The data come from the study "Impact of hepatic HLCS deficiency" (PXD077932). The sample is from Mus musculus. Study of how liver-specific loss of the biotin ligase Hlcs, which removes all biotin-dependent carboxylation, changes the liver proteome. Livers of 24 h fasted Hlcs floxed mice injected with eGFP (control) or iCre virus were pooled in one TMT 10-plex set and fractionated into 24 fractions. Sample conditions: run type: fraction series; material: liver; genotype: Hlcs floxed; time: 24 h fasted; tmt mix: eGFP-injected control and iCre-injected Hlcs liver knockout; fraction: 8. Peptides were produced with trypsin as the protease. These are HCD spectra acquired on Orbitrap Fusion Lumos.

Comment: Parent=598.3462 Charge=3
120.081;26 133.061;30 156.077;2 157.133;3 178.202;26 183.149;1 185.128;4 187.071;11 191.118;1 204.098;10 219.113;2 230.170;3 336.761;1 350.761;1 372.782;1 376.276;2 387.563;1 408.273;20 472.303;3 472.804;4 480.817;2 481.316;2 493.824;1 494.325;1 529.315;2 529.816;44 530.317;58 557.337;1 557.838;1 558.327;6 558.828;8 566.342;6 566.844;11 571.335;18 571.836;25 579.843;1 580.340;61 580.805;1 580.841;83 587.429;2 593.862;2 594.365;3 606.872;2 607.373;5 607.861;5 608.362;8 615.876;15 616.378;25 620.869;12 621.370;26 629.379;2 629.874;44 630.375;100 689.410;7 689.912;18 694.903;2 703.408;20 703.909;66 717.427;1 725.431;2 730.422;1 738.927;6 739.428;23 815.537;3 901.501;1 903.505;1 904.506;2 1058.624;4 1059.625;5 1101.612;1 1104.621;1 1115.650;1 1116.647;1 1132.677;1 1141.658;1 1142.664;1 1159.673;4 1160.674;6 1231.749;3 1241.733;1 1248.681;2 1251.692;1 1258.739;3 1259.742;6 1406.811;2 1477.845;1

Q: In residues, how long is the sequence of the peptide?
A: It has 12 residues.

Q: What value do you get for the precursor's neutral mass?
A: Mass (neutral) 1792.017 Da, computed as (m/z − 1.00728) × 3.

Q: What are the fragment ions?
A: 120.08 F immonium, 133.06 y1, 157.13 internal AL-CO, 185.13 internal AL, 187.07 y2-NH3, 191.12 internal FA-CO, 204.10 y2, 219.11 internal FA, 230.17 intact tag, 350.76 b2++, 408.27 b3++, 472.30 b4++, 529.82 b5++, 530.32 b5++ isotope, 571.34 b6-H2O++, 580.34 b6++, 580.84 b6++ isotope, 587.43 b1, 620.87 b7-H2O++, 629.87 b7++, 703.41 b8++, 738.93 b9++, 815.54 b3, 1058.62 b5, 1059.63 b5 isotope, 1141.66 b6-H2O, 1142.66 b6-H2O isotope, 1159.67 b6, 1258.74 b7

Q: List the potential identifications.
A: [+229.1629]-K[+229.1629]LDQDTVFALAN 0.99

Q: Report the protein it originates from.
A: Alpha-1-antitrypsin 1-1 (Serpina1a, P07758), residues 193 to 204; number of other genes with the same peptide: 2.

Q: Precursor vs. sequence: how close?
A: The error is +1.7 ppm relative to the theoretical m/z of 598.3452.

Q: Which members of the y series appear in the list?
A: y1 and y2.

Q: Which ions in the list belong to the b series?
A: b1, b2, b3, b4, b5, b6, b7, b8 and b9.